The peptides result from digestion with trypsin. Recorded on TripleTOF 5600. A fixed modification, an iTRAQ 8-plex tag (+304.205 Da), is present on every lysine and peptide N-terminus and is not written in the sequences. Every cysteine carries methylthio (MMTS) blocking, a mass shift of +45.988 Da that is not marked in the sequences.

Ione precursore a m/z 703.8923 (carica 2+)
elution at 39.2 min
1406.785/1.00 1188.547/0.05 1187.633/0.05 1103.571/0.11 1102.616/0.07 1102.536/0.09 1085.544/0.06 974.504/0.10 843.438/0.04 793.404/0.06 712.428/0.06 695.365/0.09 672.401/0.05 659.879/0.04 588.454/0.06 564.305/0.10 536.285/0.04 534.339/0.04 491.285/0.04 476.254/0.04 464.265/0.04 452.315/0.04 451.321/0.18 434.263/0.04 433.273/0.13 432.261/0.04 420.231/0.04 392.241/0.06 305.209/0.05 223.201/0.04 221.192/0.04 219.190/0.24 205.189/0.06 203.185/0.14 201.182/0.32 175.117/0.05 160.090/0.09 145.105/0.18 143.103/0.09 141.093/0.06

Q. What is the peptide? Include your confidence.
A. QMMGGFK (confidence 90%)

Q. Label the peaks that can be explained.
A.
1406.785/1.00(precursor+) 1188.547/0.05(?) 1187.633/0.05(?) 1103.571/0.11(?) 1102.616/0.07(?) 1102.536/0.09(?) 1085.544/0.06(?) 974.504/0.10(y6+) 843.438/0.04(?) 793.404/0.06(?) 712.428/0.06(y4+) 695.365/0.09(b3+) 672.401/0.05(?) 659.879/0.04(?) 588.454/0.06(?) 564.305/0.10(b2+) 536.285/0.04(?) 534.339/0.04(?) 491.285/0.04(?) 476.254/0.04(?) 464.265/0.04(?) 452.315/0.04(?) 451.321/0.18(y1+) 434.263/0.04(?) 433.273/0.13(b1+) 432.261/0.04(?) 420.231/0.04(?) 392.241/0.06(?) 305.209/0.05(?) 223.201/0.04(?) 221.192/0.04(?) 219.190/0.24(?) 205.189/0.06(?) 203.185/0.14(?) 201.182/0.32(?) 175.117/0.05(?) 160.090/0.09(?) 145.105/0.18(?) 143.103/0.09(?) 141.093/0.06(?)

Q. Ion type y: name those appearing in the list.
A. y1, y4 and y6.

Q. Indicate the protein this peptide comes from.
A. Protein kinase C and casein kinase substrate in neurons protein 2 (PACSIN2, Q9UNF0), residues 123 to 129.

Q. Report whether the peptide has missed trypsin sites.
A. Zero missed sites.